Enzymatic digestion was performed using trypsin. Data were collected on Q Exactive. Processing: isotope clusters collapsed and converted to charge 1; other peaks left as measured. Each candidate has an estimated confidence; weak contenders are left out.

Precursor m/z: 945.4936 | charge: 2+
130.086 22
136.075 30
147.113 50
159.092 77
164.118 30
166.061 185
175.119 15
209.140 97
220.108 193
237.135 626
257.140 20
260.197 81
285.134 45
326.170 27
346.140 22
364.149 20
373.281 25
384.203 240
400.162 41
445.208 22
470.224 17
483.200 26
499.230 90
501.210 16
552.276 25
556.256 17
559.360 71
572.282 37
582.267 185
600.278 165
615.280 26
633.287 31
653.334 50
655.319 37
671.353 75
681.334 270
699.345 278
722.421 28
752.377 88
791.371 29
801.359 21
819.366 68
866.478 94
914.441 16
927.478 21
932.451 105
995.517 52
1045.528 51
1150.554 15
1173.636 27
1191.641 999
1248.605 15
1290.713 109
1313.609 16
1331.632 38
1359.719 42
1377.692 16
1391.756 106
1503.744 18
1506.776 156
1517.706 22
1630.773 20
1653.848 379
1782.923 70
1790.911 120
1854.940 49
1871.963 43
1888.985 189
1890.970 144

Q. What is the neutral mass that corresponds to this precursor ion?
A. Multiplying (m/z − 1.00728) by 2 gives a neutral mass of 1888.973 Da.

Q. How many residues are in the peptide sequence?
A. It has 16 residues.

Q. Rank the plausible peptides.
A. VHFDTVPVEGSYWILK (confident)

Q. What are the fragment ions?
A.
147.113 → y1
260.197 → y2
373.281 → y3
559.360 → y4
722.421 → y5
866.478 → y7
995.517 → y8
1191.641 → y10
1290.713 → y11
1391.756 → y12
1506.776 → y13
1653.848 → y14
1790.911 → y15
237.135 → b2
384.203 → b3
499.230 → b4
600.278 → b5
699.345 → b6
1331.632 → b12
1517.706 → b13
130.086 → y1-NH3
1173.636 → y10-H2O
582.267 → b5-H2O
681.334 → b6-H2O
1150.554 → b11-H2O
1313.609 → b12-H2O
209.140 → a2
572.282 → a5
671.353 → a6
257.140 → internal HF-CO
285.134 → internal HF
326.170 → internal PVE
346.140 → internal FDT-H2O
364.149 → internal FDT
400.162 → internal HFD
470.224 → internal PVEGS
501.210 → internal HFDT
633.287 → internal PVEGSY
136.075 → imm. Y
159.092 → imm. W